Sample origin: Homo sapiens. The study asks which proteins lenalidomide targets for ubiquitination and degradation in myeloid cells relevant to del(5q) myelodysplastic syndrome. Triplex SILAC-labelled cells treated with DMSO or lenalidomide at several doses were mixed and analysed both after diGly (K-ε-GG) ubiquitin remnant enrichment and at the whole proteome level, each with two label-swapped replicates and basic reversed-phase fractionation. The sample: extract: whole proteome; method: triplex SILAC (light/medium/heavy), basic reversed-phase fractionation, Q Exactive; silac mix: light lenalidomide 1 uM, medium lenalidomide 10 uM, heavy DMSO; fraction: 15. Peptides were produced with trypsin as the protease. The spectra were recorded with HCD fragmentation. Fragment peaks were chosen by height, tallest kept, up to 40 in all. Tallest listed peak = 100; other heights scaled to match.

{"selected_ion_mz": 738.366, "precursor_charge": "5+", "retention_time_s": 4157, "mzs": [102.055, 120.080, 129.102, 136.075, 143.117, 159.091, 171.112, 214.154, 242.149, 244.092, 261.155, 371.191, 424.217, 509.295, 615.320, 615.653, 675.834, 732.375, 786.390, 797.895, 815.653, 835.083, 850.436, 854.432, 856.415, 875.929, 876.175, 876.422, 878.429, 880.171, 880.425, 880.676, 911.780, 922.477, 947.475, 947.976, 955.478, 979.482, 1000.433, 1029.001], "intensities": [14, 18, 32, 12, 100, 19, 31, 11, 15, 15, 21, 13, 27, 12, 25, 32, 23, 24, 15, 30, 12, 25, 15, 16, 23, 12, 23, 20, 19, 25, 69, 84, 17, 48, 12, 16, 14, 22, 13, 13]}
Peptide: AVNEQGKEVTEFGNKYWLMLNEKEAQQVYGGK
Match confidence: 0.90
Calculated monoisotopic mass: 3686.8039 Da; Matched intensity: 55%; Backbone bonds with an ion: 14 of 31; From protein: Prostaglandin E synthase 2 (PTGES2, Q9H7Z7); Organism: Homo sapiens; Neutral mass: 3686.794 Da; Order not fixed by the main ion series: A1-V2, N3-E8, T10-E11, F12-K15, N21-K23, A25-V28, G30-K32
Fragment ions:
102.055	imm E
120.080	imm F
129.102	y1-H2O
136.075	imm Y
143.117	a2
159.091	imm W
171.112	b2
244.092	int NE
261.155	y3
424.217	y4
675.834	y12 2+
732.375	y13 2+
797.895	y14 2+
835.083	y21 3+
850.436	y8
854.432	y15 2+
856.415	b8
911.780	y23 3+
947.475	y16 2+
947.976	y16 2+ isotope
955.478	b9
979.482	y9
1029.001	y17 2+